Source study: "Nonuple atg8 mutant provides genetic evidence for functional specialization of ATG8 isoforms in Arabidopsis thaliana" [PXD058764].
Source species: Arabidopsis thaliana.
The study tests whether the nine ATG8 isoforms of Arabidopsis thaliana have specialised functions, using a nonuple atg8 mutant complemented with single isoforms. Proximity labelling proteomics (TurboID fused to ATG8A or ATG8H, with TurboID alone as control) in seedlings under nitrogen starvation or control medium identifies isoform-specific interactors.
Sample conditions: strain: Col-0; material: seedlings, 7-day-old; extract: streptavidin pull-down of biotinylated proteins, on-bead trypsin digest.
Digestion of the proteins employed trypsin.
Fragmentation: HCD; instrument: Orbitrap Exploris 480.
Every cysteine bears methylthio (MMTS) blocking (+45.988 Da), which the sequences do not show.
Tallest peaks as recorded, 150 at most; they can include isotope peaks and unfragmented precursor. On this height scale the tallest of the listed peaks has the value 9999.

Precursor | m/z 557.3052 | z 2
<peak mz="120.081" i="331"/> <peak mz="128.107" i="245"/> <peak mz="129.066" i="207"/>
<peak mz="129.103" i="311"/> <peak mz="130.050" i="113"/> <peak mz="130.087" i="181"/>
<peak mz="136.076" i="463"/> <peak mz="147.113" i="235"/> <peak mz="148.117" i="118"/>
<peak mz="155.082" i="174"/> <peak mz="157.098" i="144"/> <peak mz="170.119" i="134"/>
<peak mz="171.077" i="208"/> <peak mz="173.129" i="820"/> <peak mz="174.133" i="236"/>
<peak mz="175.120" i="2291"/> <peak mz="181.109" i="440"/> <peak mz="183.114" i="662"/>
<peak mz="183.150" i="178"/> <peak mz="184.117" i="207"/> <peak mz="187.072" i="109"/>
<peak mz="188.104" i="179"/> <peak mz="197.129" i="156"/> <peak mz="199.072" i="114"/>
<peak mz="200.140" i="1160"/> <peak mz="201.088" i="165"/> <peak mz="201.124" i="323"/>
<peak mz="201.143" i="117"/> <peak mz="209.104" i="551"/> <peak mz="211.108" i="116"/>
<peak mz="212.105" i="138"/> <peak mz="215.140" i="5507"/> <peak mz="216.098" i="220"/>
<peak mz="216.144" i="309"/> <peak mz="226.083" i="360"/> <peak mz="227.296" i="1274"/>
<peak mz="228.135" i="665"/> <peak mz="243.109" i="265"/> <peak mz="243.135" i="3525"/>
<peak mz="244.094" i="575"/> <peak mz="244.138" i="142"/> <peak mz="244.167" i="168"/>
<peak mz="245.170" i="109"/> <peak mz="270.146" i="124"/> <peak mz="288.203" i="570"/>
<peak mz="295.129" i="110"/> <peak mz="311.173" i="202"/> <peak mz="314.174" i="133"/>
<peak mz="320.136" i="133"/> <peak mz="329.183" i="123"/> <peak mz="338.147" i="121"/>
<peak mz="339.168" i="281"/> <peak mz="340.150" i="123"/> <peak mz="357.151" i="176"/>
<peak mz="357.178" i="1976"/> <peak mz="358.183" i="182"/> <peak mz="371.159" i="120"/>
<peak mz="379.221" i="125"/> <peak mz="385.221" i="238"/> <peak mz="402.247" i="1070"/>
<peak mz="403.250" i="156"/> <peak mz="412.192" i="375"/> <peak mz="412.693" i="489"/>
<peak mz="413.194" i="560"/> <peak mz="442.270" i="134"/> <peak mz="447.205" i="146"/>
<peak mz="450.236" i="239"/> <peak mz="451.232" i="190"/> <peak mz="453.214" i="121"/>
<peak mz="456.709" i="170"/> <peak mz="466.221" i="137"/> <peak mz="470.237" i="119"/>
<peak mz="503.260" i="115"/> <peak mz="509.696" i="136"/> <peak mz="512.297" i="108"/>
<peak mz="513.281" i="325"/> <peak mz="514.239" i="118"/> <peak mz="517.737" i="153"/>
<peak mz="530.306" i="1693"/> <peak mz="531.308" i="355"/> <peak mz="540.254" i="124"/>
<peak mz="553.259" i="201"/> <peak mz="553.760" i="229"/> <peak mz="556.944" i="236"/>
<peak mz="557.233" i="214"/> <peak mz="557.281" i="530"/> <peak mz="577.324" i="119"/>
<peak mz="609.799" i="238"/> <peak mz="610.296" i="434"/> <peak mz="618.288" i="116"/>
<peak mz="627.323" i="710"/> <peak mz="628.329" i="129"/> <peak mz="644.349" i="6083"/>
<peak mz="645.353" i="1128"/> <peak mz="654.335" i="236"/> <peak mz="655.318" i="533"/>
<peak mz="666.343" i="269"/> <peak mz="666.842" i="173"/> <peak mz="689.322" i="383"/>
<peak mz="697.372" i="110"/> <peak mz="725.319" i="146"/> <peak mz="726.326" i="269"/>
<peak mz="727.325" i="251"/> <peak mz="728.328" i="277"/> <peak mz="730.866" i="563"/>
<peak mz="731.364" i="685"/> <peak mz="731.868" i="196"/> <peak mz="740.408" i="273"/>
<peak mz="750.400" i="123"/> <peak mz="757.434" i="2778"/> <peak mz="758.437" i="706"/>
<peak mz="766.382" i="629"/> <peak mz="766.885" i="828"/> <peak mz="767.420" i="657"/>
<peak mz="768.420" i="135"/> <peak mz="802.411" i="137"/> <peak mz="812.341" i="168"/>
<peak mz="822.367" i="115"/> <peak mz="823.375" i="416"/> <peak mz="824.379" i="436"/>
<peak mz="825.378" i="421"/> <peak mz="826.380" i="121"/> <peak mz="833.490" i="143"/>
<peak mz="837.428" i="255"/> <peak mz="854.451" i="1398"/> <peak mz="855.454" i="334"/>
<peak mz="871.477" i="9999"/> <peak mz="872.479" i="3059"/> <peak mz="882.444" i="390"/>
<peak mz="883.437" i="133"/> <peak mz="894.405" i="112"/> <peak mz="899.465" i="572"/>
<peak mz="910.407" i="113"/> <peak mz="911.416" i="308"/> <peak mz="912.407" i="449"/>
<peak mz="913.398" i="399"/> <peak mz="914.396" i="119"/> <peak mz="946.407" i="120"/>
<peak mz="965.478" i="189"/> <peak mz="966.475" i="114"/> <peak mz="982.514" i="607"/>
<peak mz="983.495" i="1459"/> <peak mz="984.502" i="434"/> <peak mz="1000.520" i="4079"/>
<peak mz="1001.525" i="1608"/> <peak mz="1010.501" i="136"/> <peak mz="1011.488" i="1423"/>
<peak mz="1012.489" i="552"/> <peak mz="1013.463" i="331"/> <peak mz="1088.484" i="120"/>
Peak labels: 175.120 = y1 +R | 288.203 = y2 +I | 402.247 = y3 +N | 530.306 = y4 +Q | 644.349 = y5 +N | 757.434 = y6 +L | 379.221 = y6++ | 871.477 = y7 +N | 1000.520 = y8 +E | 243.135 = b2 +IE | 357.178 = b3 +N | 385.221 = y3-NH3 | 512.297 = y4-H2O | 513.281 = y4-NH3 | 627.323 = y5-NH3 | 740.408 = y6-NH3 | 854.451 = y7-NH3 | 982.514 = y8-H2O | 983.495 = y8-NH3 | 339.168 = b3-H2O | 340.150 = b3-NH3 | 215.140 = a2 | 329.183 = a3 | 200.140 = internal-NL-CO | 216.098 = internal-EN-CO | 226.083 = internal-EN-H2O | 228.135 = internal-NL | 243.109 = internal-NQ | 244.094 = internal-EN | 357.151 = internal-NQN | 470.237 = internal-NLNQ | 201.143 = internal-NL-CO iso1 | 216.144 = a2 iso1 | 244.138 = b2 iso1 | 358.183 = b3 iso1 | 403.250 = y3 iso1 | 531.308 = y4 iso1 | 628.329 = y5-NH3 iso1 | 645.353 = y5 iso1 | 758.437 = y6 iso1 | 855.454 = y7-NH3 iso1 | 872.479 = y7 iso1 | 984.502 = y8-NH3 iso1 | 1001.525 = y8 iso1
Assignment: IENLNQNIR
Confidence: near certain, 99%
Close rivals: none in contention
Molecular formula: C46H80N16O16
Calculated mass: 1112.5938 Da
Matched intensity: 66%
Residues whose order the peaks leave open: none